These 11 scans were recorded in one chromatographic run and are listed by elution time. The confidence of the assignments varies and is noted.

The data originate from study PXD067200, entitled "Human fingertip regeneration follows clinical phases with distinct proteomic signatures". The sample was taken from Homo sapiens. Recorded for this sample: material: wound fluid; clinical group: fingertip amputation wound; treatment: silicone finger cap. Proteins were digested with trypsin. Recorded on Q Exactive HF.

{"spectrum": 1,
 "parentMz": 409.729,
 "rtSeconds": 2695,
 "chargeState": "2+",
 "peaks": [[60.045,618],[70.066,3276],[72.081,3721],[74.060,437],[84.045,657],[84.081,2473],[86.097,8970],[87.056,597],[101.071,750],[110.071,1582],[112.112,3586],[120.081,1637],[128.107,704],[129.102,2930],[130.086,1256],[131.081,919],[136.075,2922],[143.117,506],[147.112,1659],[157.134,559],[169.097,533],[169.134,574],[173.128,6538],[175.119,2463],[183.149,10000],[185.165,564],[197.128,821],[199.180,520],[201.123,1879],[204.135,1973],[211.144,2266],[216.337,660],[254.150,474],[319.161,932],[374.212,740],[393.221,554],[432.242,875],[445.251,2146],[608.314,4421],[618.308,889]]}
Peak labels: y1 +R = 175.119, y5 = 608.314, b2 +[Delta:H(2)C(2)]-AL = 211.144, b3 +Y = 374.212, b4 +A = 445.251, a1 = 70.066, a2 = 183.149, immonium Q-NH3 = 84.045, immonium L/I = 86.097, immonium Q = 101.071, immonium Y = 136.075
Proposed peptide: [Delta:H(2)C(2)]-ALYAQAR
Estimated confidence: 80%

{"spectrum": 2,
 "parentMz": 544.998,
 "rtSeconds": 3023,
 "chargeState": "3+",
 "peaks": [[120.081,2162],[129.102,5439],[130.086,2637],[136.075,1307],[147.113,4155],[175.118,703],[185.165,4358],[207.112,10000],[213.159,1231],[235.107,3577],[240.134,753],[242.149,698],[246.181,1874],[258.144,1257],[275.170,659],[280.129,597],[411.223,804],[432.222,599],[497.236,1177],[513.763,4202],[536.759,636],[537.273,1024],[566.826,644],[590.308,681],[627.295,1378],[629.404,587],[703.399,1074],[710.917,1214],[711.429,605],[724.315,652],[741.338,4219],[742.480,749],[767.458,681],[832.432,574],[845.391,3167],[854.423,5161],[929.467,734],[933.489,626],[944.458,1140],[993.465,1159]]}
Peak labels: y1 +K = 147.113, y2 +Q = 275.170, y6 = 742.480, y11^2 = 710.917, y12^2 +I = 767.458, b2 +VI = 213.159, b9^2 = 566.826, y1-H2O = 129.102, y1-NH3 = 130.086, y2-NH3 = 258.144, a2 = 185.165
Proposed peptide: VIEKVQH[Carbamidomethyl]IQLLQK
Estimated confidence: 45%
Also possible: VIEK[Carbamidomethyl]VQHIQLLQK (confidence 25%)

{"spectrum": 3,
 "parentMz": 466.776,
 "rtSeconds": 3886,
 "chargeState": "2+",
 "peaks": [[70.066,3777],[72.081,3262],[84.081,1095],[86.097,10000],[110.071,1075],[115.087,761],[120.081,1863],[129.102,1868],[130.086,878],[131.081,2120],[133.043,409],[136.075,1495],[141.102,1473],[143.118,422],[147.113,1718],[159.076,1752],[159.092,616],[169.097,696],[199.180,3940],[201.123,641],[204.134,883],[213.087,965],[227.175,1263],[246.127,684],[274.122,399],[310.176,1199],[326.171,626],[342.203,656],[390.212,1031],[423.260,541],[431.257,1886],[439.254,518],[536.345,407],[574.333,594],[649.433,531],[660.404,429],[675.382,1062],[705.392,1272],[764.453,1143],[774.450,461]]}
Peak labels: y1 +K = 147.113, y3 +YL = 423.260, b2 +[Delta:H(2)C(2)]-AD = 213.087, b3 +L = 326.171, b4 +I = 439.254, y1-H2O = 129.102, y1-NH3 = 130.086, a1 = 70.066, DLI internal = 342.203, immonium K-NH3 = 84.081, immonium L/I = 86.097, immonium Y = 136.075
Proposed peptide: [Delta:H(2)C(2)]-ADLIAYLK
Estimated confidence: 65%

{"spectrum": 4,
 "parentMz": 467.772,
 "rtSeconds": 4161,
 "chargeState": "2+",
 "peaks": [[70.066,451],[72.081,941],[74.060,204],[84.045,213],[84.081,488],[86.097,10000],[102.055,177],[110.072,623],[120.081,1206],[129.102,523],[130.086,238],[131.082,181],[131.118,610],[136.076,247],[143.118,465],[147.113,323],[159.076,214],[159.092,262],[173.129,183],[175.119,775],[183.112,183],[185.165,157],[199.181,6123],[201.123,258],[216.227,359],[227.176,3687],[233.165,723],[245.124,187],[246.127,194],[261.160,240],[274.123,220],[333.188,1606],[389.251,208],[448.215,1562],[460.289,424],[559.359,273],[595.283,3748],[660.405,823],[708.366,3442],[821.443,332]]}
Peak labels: y1 +K = 147.113, y2 +W = 333.188, y4 +S[Formyl]F = 595.283, y5 +L = 708.366, y6 +L = 821.443, b2 +LL = 227.176, y1-H2O = 129.102, y1-NH3 = 130.086, a2 = 199.181, immonium K-NH3 = 84.081, immonium L/I = 86.097, immonium F = 120.081, immonium W = 159.092
Proposed peptide: LLLS[Formyl]FWK
Estimated confidence: 85%

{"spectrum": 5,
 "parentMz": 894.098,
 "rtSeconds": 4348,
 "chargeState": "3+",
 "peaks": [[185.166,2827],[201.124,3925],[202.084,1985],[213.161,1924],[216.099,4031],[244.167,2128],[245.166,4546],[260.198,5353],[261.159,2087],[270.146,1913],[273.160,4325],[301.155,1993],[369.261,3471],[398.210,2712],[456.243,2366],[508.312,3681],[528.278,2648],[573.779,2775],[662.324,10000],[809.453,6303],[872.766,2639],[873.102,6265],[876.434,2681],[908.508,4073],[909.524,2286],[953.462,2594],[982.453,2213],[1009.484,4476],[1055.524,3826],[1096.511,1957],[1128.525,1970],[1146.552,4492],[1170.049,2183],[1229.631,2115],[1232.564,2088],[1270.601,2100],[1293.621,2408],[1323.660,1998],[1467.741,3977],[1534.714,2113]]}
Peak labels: no ion series assigned
Proposed peptide: unknown

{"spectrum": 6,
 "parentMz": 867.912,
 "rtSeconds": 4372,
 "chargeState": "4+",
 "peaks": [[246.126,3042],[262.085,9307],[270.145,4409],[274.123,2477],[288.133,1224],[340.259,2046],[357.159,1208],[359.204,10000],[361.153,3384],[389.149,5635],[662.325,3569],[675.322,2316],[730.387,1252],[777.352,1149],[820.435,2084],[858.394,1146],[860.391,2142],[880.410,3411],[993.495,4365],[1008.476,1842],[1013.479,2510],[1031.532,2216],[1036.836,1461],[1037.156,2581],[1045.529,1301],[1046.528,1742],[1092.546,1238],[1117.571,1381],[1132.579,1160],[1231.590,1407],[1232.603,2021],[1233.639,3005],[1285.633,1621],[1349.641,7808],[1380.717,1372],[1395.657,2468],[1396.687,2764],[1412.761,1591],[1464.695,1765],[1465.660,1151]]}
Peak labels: y7 = 820.435, y11 = 1233.639, y12 +F = 1380.717, y27^3 = 1036.836, b2 +TC[Carbamidomethyl] = 262.085, b3 +V = 361.153
Proposed peptide: TC[Carbamidomethyl]VADESAENC[Carbamidomethyl]DKSLH[Carbamidomethyl]TLFGDKLC[Carbamidomethyl]TVATLR
Estimated confidence: 15%
Also possible: TC[Carbamidomethyl]VADESAENC[Carbamidomethyl]DK[Carbamidomethyl]SLHTLFGDKLC[Carbamidomethyl]TVATLR (confidence 15%)

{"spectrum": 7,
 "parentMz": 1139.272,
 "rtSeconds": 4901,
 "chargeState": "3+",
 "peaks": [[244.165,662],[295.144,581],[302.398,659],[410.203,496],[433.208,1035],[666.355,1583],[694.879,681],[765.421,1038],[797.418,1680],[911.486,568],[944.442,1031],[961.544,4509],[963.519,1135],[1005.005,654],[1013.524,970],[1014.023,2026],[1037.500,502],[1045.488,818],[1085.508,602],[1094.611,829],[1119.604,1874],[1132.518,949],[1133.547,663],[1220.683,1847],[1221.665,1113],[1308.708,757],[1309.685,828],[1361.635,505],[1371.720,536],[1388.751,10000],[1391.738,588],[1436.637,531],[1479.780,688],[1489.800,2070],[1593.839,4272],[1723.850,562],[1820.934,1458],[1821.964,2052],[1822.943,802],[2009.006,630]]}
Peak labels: y6 = 666.355, y7 +V = 765.421, y9 +PV = 961.544, y11 +GT = 1119.604, y14 +PAT = 1388.751, y14^2 = 694.879, y15 +T = 1489.800, y18 +PSF = 1820.934, b9 = 1094.611, b11 +VD = 1308.708, b14 +GLD = 1593.839, b14^2 = 797.418, b18^2 = 1013.524, y14-NH3 = 1371.720, b18-NH3 = 2009.006, b18-NH3^2 = 1005.005, b29-NH3^2 = 1479.780, PSFT internal = 433.208, b18^2+i = 1014.023
Proposed peptide: KRPIHLSFDVDGLDPSFTPATGTPVVGGLTYR with an M+2 precursor
Estimated confidence: 90%

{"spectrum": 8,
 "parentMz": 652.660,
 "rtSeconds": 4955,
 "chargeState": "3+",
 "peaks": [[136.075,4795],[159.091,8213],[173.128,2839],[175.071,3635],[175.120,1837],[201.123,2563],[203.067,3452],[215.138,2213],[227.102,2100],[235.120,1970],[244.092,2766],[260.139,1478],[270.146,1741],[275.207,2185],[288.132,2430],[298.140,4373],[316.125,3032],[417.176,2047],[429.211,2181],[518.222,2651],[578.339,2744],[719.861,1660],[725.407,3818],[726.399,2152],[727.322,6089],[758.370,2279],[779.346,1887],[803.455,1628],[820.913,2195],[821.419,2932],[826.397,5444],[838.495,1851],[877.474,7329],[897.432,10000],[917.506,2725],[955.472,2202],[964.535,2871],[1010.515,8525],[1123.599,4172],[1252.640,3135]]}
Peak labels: y2 +KK = 275.207, y6 = 727.322, y7 +V = 826.397, y8 +A = 897.432, y9 +L = 1010.515, y10 +I = 1123.599, y11 +E = 1252.640, y12^2 +W = 719.861, y14^2 +TT = 820.913, b2 +DS = 203.067, b3-H2O = 298.140, a2 = 175.071, SI-CO internal = 173.128, SI internal = 201.123, IT internal = 215.138, TW-CO internal = 260.139, TW internal = 288.132, TWE internal = 417.176, WEI internal = 429.211, TTWE internal = 518.222, immonium W = 159.091, y14^2+i = 821.419
Proposed peptide: DSITTWEILAVSM[Dioxidation]SDKK
Estimated confidence: 85%

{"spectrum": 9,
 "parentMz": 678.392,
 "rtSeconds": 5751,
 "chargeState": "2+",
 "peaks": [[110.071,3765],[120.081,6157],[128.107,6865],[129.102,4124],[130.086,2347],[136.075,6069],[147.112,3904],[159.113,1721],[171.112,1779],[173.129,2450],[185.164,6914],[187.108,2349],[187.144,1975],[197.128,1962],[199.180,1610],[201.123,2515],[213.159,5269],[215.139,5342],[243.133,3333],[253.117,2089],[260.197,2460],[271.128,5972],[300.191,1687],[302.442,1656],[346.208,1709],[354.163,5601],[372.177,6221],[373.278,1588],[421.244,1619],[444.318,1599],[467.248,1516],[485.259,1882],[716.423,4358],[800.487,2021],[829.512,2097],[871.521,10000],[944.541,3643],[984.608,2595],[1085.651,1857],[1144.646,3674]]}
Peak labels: y1 +K = 147.112, y2 +L = 260.197, y3 +L = 373.278, y4 +A = 444.318, y7 +QEV = 800.487, y8 +A = 871.521, y9 +L = 984.608, y10 +T = 1085.651, b2 +[Acetyl]-LD = 271.128, b3 +T = 372.177, b4 +L = 485.259, y1-H2O = 129.102, y1-NH3 = 130.086, b2-H2O = 253.117, b3-H2O = 354.163, b4-H2O = 467.248, a1 = 128.107, a2 = 243.133, VA internal = 171.112, TL-CO internal = 187.144, TL-H2O internal = 197.128, TL internal = 215.139
Proposed peptide: [Acetyl]-LDTLAQEVALLK
Estimated confidence: 90%

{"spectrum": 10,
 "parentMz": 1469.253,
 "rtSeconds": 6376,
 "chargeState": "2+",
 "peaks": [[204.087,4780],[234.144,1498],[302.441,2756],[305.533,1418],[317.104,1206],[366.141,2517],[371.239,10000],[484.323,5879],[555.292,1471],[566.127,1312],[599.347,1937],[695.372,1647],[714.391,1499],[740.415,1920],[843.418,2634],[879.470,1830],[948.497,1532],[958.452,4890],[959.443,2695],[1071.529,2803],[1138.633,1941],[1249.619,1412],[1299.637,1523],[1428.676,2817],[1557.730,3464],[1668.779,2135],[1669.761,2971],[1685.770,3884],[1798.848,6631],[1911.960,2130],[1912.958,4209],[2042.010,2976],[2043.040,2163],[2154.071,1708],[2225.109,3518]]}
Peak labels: y3 +PVR = 371.239, y4 +I = 484.323, y5 +D = 599.347, y6 +D = 714.391, y7 +E = 843.418, y8 +D = 958.452, y9 +I = 1071.529, y11 +DL = 1299.637, y12 +E = 1428.676, y13 +E = 1557.730, y14 +Q = 1685.770, y15 +L = 1798.848, y16 +I = 1911.960, y18 +LE = 2154.071, y19 +A = 2225.109, b11 = 1138.633, y14-NH3 = 1668.779, b9-NH3 = 879.470, y16+i = 1912.958
Proposed peptide: GQ[Deamidated]AGLQRALEILQEEDLIDEDDIPVR with an M+1 precursor
Estimated confidence: 45%
Also possible: GQAGLQ[Deamidated]RALEILQEEDLIDEDDIPVR with an M+1 precursor (confidence 30%); GQAGLQRALEILQEEDLIDEDDIPVR with an M+2 precursor (confidence 10%)

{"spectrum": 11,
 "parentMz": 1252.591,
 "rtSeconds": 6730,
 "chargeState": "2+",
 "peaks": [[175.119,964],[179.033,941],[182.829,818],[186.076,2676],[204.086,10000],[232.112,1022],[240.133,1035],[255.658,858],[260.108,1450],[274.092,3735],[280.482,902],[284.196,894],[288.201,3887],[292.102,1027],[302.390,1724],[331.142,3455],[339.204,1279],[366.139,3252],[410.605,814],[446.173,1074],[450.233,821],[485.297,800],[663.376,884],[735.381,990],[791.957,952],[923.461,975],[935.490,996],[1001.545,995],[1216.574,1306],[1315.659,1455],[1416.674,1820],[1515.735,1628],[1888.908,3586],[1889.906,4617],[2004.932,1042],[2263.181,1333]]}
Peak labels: y1 +R = 175.119, y2 +L = 288.201, y5 +FID = 663.376, y9 = 1216.574, y10 +V = 1315.659, y11 +T = 1416.674, y12 +V = 1515.735, y15 +PFE = 1888.908, b3 +GIC[Carbamidomethyl] = 331.142, y15+i = 1889.906
Proposed peptide: GIC[Carbamidomethyl]VADPFEVTVM[Dioxidation]QDFFIDLR
Estimated confidence: 40%